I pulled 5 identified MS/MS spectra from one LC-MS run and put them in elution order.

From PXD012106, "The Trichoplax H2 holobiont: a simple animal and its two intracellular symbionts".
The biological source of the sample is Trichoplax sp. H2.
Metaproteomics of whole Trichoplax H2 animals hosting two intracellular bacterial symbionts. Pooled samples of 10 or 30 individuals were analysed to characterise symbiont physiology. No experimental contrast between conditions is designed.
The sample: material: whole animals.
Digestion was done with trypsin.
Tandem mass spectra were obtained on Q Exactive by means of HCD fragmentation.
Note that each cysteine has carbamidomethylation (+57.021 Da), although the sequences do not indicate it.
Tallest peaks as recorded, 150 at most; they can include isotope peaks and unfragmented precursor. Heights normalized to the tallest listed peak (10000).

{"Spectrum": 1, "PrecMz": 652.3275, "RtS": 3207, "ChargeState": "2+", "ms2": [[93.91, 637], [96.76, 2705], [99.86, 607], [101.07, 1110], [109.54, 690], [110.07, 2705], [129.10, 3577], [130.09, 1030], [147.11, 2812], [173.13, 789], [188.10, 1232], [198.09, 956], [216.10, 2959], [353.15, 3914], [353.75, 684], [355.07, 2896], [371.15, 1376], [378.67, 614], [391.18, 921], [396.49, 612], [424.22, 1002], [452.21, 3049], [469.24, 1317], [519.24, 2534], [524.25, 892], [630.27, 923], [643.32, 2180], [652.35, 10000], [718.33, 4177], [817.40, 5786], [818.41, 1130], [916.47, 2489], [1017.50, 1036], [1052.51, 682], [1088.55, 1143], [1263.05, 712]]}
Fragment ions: 147.11 is y1 +K | 391.18 is y3 +ED | 519.24 is y5 +GA | 718.33 is y7 +AQ | 817.40 is y8 +V | 916.47 is y9 +V | 1017.50 is y10 +T | 1088.55 is y11 +A | 216.10 is b2 +QS | 129.10 is y1-H2O | 130.09 is y1-NH3 | 630.27 is y6-NH3 | 198.09 is b2-H2O | 371.15 is b4-NH3 | 469.24 is b5-H2O | 101.07 is a1 | 188.10 is a2 | 643.32 is parent-H2O 2+ | 818.41 is y8 13C
Suggested sequence: QSATVVAQGAEDK (prob. 0.99)
Calculated monoisotopic mass: 1302.6416 Da
Explained intensity: 54%
From protein: Nuclear pore complex protein Nup98-Nup96 (TRIADDRAFT_56476, B3RY89)
Location: 1261-1273
Measured neutral mass: 1302.640 Da
Stretches of unproven order: Q1-S2, A7-Q8, G9-A10, E11-D12

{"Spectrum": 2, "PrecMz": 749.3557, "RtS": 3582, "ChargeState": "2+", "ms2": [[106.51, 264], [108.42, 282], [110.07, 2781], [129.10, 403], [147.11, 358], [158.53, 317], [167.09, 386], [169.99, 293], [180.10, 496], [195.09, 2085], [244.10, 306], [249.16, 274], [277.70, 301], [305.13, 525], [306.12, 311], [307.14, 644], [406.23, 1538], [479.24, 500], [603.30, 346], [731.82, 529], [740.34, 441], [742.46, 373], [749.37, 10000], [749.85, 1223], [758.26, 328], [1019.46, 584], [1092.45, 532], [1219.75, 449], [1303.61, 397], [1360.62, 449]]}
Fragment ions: 147.11 is y1 +K | 406.23 is y4 +TGT | 1019.46 is y9 | 1303.61 is y12 +QGV | 1360.62 is y13 +G | 195.09 is b2 +HG | 479.24 is b5 +QGV | 129.10 is y1-H2O | 305.13 is b3-H2O | 306.12 is b3-NH3 | 167.09 is a2 | 740.34 is parent-H2O 2+ | 110.07 is Imm-H
Suggested sequence: HGQGVYTYADTGTK (prob. 0.90)
Calculated monoisotopic mass: 1496.6896 Da
Explained intensity: 39%
From protein: Radial spoke head 1 homolog (TRIADDRAFT_63914, B3RTM5)
Location: 123-136
Measured neutral mass: 1496.697 Da
Stretches of unproven order: Q3-V5, Y6-D10, T11-T13

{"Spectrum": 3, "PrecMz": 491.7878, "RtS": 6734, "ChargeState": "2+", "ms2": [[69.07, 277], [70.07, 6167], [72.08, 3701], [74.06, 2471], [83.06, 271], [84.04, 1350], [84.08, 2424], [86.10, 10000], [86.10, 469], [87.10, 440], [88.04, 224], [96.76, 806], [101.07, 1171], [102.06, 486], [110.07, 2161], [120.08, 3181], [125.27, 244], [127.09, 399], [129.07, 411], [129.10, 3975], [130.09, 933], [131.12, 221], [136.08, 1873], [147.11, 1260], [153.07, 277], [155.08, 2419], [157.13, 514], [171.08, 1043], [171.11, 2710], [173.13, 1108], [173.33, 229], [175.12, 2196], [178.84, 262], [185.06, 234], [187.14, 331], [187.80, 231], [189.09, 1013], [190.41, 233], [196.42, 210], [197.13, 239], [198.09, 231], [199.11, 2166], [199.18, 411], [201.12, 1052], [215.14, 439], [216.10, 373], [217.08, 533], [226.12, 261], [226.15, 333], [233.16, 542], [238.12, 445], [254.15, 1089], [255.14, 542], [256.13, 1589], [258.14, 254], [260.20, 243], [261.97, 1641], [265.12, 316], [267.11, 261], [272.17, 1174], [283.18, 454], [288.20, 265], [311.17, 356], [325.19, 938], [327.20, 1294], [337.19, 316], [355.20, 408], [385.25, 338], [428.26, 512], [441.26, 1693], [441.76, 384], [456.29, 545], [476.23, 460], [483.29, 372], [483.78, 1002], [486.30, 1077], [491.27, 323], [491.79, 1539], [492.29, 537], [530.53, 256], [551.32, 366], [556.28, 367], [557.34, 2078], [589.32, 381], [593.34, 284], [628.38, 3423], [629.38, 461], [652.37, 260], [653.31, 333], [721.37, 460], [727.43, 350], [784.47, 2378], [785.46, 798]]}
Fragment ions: 175.12 is y1 +R | 272.17 is y2 +P | 385.25 is y3 +L | 486.30 is y4 +T | 557.34 is y5 +A | 628.38 is y6 +A | 784.47 is y8 +GV | 441.26 is y9 2+ +P | 199.11 is b2 +TP | 256.13 is b3 +G | 355.20 is b4 +V | 255.14 is y2-NH3 | 238.12 is b3-H2O | 337.19 is b4-H2O | 74.06 is a1 | 171.11 is a2 | 327.20 is a4 | 491.79 is parent 2+ | 127.09 is internal PG-CO | 155.08 is internal PG | 187.14 is internal TL-CO | 197.13 is internal TL-H2O | 215.14 is internal TL | 254.15 is internal PGV | 325.19 is internal PGVA | 70.07 is Imm-P | 72.08 is Imm-V | 86.10 is Imm-L/I | 87.10 is Imm-L/I 13C | 441.76 is y9 2+ 13C | 492.29 is parent 2+ 13C | 629.38 is y6 13C
Suggested sequence: TPGVAATLPR (prob. 0.99)
Calculated monoisotopic mass: 981.5607 Da
Explained intensity: 57%
From protein: Otoancorin (TRIADDRAFT_63601, B3RMR4)
Location: 23-32
Measured neutral mass: 981.561 Da
Stretches of unproven order: none

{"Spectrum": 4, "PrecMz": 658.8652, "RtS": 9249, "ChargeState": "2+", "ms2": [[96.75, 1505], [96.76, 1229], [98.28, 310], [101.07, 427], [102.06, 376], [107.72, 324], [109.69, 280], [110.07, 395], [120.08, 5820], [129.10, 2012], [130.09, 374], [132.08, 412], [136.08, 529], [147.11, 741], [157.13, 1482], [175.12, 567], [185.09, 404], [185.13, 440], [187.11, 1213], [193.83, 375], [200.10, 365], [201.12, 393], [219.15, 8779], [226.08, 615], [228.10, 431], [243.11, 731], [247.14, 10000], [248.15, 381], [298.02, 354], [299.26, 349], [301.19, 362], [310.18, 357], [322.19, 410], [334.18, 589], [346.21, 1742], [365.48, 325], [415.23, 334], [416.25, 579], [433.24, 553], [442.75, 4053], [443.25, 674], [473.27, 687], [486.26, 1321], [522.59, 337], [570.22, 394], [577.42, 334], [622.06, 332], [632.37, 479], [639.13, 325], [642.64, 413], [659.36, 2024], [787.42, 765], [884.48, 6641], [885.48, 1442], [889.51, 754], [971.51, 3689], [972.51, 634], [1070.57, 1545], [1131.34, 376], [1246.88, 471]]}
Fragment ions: 147.11 is y1 +K | 416.25 is y4 +PTA | 473.27 is y5 +G | 787.42 is y9 | 884.48 is y10 +P | 442.75 is y10 2+ | 971.51 is y11 +S | 486.26 is y11 2+ | 1070.57 is y12 +V | 247.14 is b2 +VF | 346.21 is b3 +V | 433.24 is b4 +S | 129.10 is y1-H2O | 130.09 is y1-NH3 | 201.12 is y2-NH3 | 301.19 is y3-H2O | 415.23 is b4-H2O | 219.15 is a2 | 185.09 is internal SP | 187.11 is internal VS | 334.18 is internal FVS | 120.08 is Imm-F | 248.15 is b2 13C | 443.25 is y10 2+ 13C | 885.48 is y10 13C | 972.51 is y11 13C
Suggested sequence: VFVSPGGSLGPTAK (prob. 0.99)
Calculated monoisotopic mass: 1315.7136 Da
Explained intensity: 75%
From protein: Spondin domain-containing protein (TRIADDRAFT_52700, B3RJW4)
Location: 153-166
Measured neutral mass: 1315.716 Da
Stretches of unproven order: V1-F2, G6-L9, P11-A13

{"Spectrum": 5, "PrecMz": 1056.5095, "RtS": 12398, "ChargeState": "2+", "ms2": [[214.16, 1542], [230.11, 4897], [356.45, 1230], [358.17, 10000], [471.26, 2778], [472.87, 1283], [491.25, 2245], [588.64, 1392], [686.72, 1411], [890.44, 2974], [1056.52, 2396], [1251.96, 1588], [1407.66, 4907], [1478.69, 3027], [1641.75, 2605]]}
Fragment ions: 491.25 is y5 | 890.44 is y9 | 1478.69 is y15 | 1641.75 is y16 +Y | 230.11 is b2 +TQ | 358.17 is b3 +Q | 471.26 is b4 +I | 1407.66 is b13
Suggested sequence: TQQIYASSDDIANTLSGAEK (prob. 0.90)
Calculated monoisotopic mass: 2111.0019 Da
Explained intensity: 76%
From protein: Spectrin beta chain (TRIADDRAFT_32414, B3SAT8)
Location: 1061-1080
Measured neutral mass: 2111.004 Da
Stretches of unproven order: T1-Q2, A6-I11, A12-N13, T14-L15, S16-K20